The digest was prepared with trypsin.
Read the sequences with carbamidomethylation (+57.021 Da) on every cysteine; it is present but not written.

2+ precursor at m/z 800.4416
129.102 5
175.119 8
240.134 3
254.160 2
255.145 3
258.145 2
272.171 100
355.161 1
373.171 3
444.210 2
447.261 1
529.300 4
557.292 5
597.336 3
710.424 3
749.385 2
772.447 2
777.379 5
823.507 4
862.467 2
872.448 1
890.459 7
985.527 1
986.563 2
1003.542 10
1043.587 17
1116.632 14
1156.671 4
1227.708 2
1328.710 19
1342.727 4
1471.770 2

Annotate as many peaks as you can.
175.119 = y1, 272.171 = y2, 597.336 = y5, 710.424 = y6, 823.507 = y7, 986.563 = y8, 1043.587 = y9, 1156.671 = y10, 1227.708 = y11, 1342.727 = y12, 1471.770 = y13, 258.145 = b2, 373.171 = b3, 444.210 = b4, 557.292 = b5, 777.379 = b7, 890.459 = b8, 1003.542 = b9, 1116.632 = b10, 1328.710 = b12, 254.160 = y2-H2O, 255.145 = y2-NH3, 240.134 = b2-H2O, 355.161 = b3-H2O, 872.448 = b8-H2O, 985.527 = b9-H2O, 529.300 = a5, 749.385 = a7, 862.467 = a8, 447.261 = internal IGYL

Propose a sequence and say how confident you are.
KEDAIGYLILPDPR, very high

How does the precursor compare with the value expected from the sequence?
m/z (calc) = 800.4407; error = +1.1 ppm.